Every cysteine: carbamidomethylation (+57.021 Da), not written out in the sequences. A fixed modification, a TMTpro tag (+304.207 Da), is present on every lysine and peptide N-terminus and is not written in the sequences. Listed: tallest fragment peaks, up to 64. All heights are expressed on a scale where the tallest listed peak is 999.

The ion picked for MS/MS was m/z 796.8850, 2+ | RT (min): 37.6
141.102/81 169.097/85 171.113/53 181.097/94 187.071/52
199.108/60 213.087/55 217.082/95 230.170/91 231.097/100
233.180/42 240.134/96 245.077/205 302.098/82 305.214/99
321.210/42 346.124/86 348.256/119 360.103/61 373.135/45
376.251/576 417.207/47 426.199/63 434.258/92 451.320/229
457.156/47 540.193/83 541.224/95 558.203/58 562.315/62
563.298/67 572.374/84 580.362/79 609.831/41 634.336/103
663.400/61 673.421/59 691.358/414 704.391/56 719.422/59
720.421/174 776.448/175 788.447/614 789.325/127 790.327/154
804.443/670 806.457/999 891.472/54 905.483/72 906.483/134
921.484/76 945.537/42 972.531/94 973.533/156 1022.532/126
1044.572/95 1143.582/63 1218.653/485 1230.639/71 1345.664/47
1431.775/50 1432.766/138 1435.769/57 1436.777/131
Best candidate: EEAGLPAAGEDET (very high, 99%)
Modified residues: only the fixed ones | Theoretical neutral mass: 1591.7538 Da | Backbone bonds with an ion: 6 of 12 | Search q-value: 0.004 | Neutral mass: 1591.755 Da | Stretches of unproven order: P6-A7, A8-T13
Ion assignments:
789.325,y8
434.258,b1
563.298,b2
634.336,b3
691.358,b4
804.443,b5
972.531,b7
231.097,y2-H2O
346.124,y3-H2O
776.448,a5
305.214,intact tag

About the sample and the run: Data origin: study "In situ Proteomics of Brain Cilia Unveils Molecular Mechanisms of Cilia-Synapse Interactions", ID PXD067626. The origin of the sample is Mus musculus. Recorded for this sample: extract: streptavidin-enriched biotinylated proteins; fraction: fraction 1. enzyme=trypsin. Fragmentation | HCD.